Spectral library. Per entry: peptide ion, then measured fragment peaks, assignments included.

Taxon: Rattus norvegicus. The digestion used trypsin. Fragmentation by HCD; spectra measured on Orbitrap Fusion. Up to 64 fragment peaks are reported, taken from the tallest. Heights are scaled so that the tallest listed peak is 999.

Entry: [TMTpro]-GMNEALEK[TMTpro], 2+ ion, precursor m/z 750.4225
175.156 143
226.082 50 internal-NE-H2O
230.170 915
233.180 66
244.093 108 internal-NE
248.194 78
297.119 87 internal-NEA-H2O
305.214 439 whole tag
315.130 106 internal-NEA
333.189 46
334.240 74 a1
362.236 999 b1
388.288 210
392.238 129
433.309 193 y1-H2O
436.254 59
442.273 175
451.320 911 y1
461.304 388
465.282 171 a2
493.276 307 b2
510.303 58
530.326 80
535.321 71
548.336 371
555.357 101
562.352 69 y2-H2O
579.324 48 a3
580.362 381 y2
607.319 377 b3
607.361 55
633.426 109
643.409 65
661.420 163
679.431 43
693.446 425 y3
708.368 206 a4
732.457 47
735.363 58
736.362 816 b4
764.483 305 y4
779.403 95 a5
783.467 51
807.356 43
807.399 770 b5
850.447 43
892.401 80
892.487 95 a6
893.528 61 y5
920.483 415 b6
1007.568 54 y6
1021.531 64 a7
1039.507 44
1049.525 310 b7
1113.551 80
1138.608 81 y7
1168.569 43
1185.592 82
1195.629 120
1270.673 105
1324.700 120
1325.694 127
1341.711 443
1342.714 925
Match confidence: 0.99

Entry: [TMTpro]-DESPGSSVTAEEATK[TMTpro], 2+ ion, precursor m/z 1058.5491
155.081 102 internal-PG
173.092 98 internal-TA
175.119 157
201.087 81 internal-AE
230.170 302
232.177 95
233.180 219
248.193 83
301.570 143
305.214 427 whole tag
321.209 78
323.225 87
348.256 115
382.245 132
388.287 192
412.615 82
420.241 999 b1
442.277 236
449.267 102
451.319 869 y1
521.289 173 a2
549.284 684 b2
552.368 520 y2
608.321 296 a3
618.305 151 b3-H2O
620.319 138
623.405 431 y3
636.315 695 b3
691.357 317
720.742 146
734.437 126 y4-H2O
752.446 250 y4
762.394 432
801.418 102
833.434 106
859.411 121 b6-H2O
874.758 79
877.418 228 b6
881.486 171 y5
913.552 116
933.506 97
946.444 89 b7-H2O
952.523 178 y6
962.591 105
964.451 189 b7
964.554 199
1035.525 90
1041.523 91
1045.507 114 b8-H2O
1053.574 308 y7
1164.565 113 b9
1324.661 78
1364.641 93 b11
1383.723 80 y11
1480.777 93 y12
1481.781 110 y12 isotope
1678.857 80 y14-H2O
1705.877 137
1710.896 159
1807.959 77
1819.433 83
1955.967 86
1960.968 125
1961.971 214
Match confidence: 0.99

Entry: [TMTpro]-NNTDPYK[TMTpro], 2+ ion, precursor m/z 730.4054
173.150 26
175.119 25
179.170 15
230.170 178
232.177 61
233.129 17
233.180 107
248.194 17
305.214 130 whole tag
322.241 22
323.224 40
369.199 66
388.287 54
391.262 35 a1
404.283 20
407.229 17
419.257 149 b1
436.284 16
451.320 410 y1
480.266 13
482.273 27
505.305 36 a2
533.276 13
533.300 119 b2
539.293 19
550.299 37
551.299 51
554.307 20
555.316 27
556.318 39
557.318 44
590.322 23
590.359 16
606.353 42 a3
614.383 85 y2
616.336 16 b3-H2O
624.367 22
634.348 64 b3
651.374 14
677.390 29
682.895 21
693.425 27 y3-H2O
705.346 14
710.432 18
711.436 999 y3
722.093 16
732.346 103 b4-NH3
748.370 15
749.374 761 b4
808.453 14 y4-H2O
826.462 36 y4
846.428 16 b5
981.496 13 a6
1009.490 29 b6
1027.499 18
1041.554 24 y6
1282.641 20
1287.654 24
1298.665 30
1299.670 53
1302.674 13
1303.681 19
1304.692 37
1305.692 46
Match confidence: 0.99

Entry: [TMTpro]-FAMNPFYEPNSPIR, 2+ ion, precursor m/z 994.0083
120.081 162 F immonium
123.723 65
136.076 180 Y immonium
138.055 73
167.081 90
175.119 387 y1
183.149 151 internal-PI-CO
204.087 68
211.144 103 internal-PI
212.103 158 internal-NP
217.134 99 internal-PF-CO
230.170 335
233.180 120
245.129 100 internal-PF
248.193 85
255.145 96
299.135 109 internal-PNS
305.214 448 whole tag
319.193 131
348.256 78
368.228 144 y3-NH3
385.255 149 y3
388.287 68
390.303 118
408.191 72 internal-PFY
418.297 114
424.288 620 a1
434.256 77
437.251 71
451.319 362
452.282 837 b1
472.287 125 y4
489.335 67
521.263 85
523.320 422 b2
546.356 130
558.776 96
567.309 169
598.367 999
602.199 67
654.361 143 b3
666.356 248 y6-NH3
683.383 987 y6
696.351 130
728.916 287
728.955 153
740.408 77 a4
768.402 438 b4
794.417 83 y7-H2O
800.424 66
809.437 123
868.897 78
967.568 91
984.526 135
1219.612 307 y10
1320.616 70
1464.693 97 y12
1535.725 141 y13
1535.967 73
1813.857 117
1828.877 174
1830.880 405
1977.674 76
2043.646 78
Match confidence: 0.99